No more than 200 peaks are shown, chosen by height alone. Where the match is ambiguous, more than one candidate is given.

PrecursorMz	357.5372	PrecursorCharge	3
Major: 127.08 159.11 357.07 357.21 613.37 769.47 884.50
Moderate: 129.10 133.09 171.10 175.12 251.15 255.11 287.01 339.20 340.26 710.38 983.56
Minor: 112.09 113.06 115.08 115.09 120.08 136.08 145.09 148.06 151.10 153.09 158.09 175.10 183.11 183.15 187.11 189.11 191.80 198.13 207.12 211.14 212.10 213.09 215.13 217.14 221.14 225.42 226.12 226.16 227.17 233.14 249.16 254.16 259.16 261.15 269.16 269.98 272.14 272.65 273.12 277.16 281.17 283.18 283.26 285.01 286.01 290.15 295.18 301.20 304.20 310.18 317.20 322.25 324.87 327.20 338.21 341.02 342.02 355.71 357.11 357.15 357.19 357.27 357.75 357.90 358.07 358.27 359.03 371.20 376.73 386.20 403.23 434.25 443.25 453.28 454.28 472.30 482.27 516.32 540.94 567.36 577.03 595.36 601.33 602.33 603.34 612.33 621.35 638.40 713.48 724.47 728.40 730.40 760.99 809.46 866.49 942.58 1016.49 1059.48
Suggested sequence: SVDRPIIDR
Confidence: 99%
Modified residues: none; Chemical formula: C45H79N15O15; Theoretical neutral mass: 1069.5880 Da; Explained intensity: 44%; Bonds covered: 8 of 8; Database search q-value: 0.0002; Taxon: Homo sapiens; Measured neutral mass: 1069.590 Da; Residues whose order the peaks leave open: none
Peak identities: [(884.50, "y7"), (769.47, "y6"), (159.11, "a2"), (613.37, "y5"), (983.56, "y8"), (175.12, "y1"), (272.14, "y2-H2O"), (595.36, "y5-H2O"), (403.23, "y3"), (227.17, "internal II"), (866.49, "y7-H2O"), (183.15, "internal PI-CO"), (516.32, "y4"), (376.73, "y6-NH3 2+"), (187.11, "b2"), (482.27, "internal DRPI"), (254.16, "internal RP"), (158.09, "y1-NH3"), (273.12, "y2-NH3"), (112.09, "Imm-R-NH3"), (386.20, "y3-NH3"), (371.20, "internal VDR"), (290.15, "y2"), (211.14, "internal PI")]

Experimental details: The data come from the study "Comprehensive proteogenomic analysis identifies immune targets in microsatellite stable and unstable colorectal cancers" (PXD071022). The specimen is from Homo sapiens. Measurement was carried out with no protease digestion. For these measurements the instrument was Orbitrap Ascend.